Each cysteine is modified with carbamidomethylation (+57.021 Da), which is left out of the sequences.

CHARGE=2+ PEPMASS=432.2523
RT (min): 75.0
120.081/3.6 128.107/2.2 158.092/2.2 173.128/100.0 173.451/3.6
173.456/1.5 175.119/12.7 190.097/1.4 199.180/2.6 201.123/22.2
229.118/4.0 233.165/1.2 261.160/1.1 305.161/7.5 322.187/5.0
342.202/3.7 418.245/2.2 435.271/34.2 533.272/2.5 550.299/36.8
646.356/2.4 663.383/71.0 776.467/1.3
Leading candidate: SLLDLFR (50%); else SLLDIFR (50%)
These differ only by I and L, which have the same mass.
Assignments, assuming the first: 120.08 -> immonium F, 158.09 -> y1-NH3, 173.13 -> a2, 175.12 -> y1, 201.12 -> b2, 229.12 -> int LD, 233.17 -> int LF-CO, 261.16 -> int LF, 305.16 -> y2-NH3, 322.19 -> y2, 342.20 -> int LLD, 418.25 -> y3-NH3, 435.27 -> y3, 533.27 -> y4-NH3, 550.30 -> y4, 646.36 -> y5-NH3, 663.38 -> y5, 776.47 -> y6

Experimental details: The study covers Sulfurospirillum multivorans and Sulfurospirillum cavolei NBRC 109482. Conditions of this sample: material: cells; extract: crude extract, short SDS gel cleanup. Proteins were cut into peptides with trypsin. Instrument = Orbitrap Fusion; fragmentation = HCD.